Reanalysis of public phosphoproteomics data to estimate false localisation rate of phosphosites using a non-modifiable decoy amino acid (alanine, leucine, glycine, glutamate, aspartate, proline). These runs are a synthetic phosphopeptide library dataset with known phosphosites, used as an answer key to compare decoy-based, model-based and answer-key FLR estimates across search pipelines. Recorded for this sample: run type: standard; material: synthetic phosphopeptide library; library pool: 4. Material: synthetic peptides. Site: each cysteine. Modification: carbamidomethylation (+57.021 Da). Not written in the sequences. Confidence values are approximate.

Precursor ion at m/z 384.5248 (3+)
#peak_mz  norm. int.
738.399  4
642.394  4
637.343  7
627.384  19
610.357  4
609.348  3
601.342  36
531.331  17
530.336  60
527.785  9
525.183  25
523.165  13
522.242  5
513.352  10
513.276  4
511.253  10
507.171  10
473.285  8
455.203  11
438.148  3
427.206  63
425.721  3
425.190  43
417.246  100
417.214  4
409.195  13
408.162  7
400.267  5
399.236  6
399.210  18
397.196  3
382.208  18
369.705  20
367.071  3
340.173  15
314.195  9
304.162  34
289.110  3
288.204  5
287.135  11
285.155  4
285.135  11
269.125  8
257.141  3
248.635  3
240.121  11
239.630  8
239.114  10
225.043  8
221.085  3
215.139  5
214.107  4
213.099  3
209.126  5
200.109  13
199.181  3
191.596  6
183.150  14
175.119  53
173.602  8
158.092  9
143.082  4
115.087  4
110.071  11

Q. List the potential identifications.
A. S[+79.9663]RNSPLLER
Certainty: 0.98
Competing matches: n/a

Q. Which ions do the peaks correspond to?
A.
158.092	y1-NH3+
175.119	y1+
209.126	y3++
214.107	b4-H3PO4++
287.135	y2-NH3+
304.162	y2+
314.195	y5++
340.173	b3-H3PO4+
399.236	y3-H2O+
417.246	y3+
427.206	b4-H3PO4+
438.148	b3+
507.171	b4-H2O+
525.183	b4+
530.336	y4+
531.331	y4+ isotope
610.357	y5-NH3+
627.384	y5+
637.343	b6-H3PO4+

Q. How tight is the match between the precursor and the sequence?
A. Taking 384.5238 as the calculated m/z, the error equals +2.6 ppm.

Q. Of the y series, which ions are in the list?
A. y1, y2, y3, y4 and y5.

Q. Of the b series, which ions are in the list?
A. b3 and b4.